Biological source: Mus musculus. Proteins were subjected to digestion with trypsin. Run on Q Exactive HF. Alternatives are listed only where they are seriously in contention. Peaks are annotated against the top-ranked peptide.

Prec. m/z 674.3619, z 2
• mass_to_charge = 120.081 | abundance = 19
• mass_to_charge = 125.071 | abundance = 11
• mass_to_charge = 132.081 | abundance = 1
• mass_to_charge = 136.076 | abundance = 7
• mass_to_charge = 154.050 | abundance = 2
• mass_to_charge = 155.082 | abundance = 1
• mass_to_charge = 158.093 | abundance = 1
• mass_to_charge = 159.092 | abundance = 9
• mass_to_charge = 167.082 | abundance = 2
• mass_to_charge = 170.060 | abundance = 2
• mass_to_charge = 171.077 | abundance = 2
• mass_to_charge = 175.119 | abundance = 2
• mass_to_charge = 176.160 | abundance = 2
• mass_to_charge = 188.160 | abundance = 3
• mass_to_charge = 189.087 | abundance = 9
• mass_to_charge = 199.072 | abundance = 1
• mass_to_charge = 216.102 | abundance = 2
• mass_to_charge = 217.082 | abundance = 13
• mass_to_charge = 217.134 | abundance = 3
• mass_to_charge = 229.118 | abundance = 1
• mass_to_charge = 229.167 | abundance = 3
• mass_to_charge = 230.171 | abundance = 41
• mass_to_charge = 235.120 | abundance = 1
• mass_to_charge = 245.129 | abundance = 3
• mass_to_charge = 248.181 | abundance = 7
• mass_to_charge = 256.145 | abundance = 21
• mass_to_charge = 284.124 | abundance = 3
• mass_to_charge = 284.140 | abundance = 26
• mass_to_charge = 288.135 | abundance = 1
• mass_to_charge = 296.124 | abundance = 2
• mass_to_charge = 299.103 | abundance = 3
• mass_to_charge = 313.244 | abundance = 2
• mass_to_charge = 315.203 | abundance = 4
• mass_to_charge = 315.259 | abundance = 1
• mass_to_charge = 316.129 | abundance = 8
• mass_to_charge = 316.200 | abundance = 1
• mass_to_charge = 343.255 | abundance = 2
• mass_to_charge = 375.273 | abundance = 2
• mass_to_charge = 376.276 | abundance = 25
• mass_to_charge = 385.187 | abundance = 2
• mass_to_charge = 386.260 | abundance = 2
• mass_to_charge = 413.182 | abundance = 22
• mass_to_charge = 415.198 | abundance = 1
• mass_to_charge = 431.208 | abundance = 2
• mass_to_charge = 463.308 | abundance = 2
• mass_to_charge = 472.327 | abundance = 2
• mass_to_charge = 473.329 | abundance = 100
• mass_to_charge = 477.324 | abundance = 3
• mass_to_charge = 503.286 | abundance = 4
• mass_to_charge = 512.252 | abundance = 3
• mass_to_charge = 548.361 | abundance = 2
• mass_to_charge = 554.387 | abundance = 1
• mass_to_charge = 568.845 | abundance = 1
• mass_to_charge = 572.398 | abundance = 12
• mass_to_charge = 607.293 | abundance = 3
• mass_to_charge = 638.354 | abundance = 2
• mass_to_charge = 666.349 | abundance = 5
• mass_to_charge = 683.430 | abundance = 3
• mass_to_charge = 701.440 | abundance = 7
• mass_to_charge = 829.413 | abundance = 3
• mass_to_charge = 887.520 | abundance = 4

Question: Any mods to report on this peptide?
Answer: Yes: a TMT 6/10/11-plex tag on K9.

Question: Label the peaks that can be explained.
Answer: 120.081 is immonium F | 159.092 is immonium W | 189.087 is a2 | 199.072 is b2-H2O | 217.082 is b2 | 217.134 is FP-CO internal | 229.118 is EV internal | 230.171 is cleaved tag | 245.129 is FP internal | 256.145 is PW-CO internal | 284.140 is PW internal | 288.135 is WE-CO internal | 316.129 is WE internal | 376.276 is y1 | 413.182 is PWE internal | 415.198 is WEV internal | 431.208 is FPW internal | 473.329 is y2 | 512.252 is PWEV internal | 554.387 is y3-H2O | 572.398 is y3 | 683.430 is y4-H2O | 701.440 is y4 | 887.520 is y5

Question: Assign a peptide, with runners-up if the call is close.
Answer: SEFPWEVPK[+229.1629], probability 99%

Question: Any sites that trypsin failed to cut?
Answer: It has none.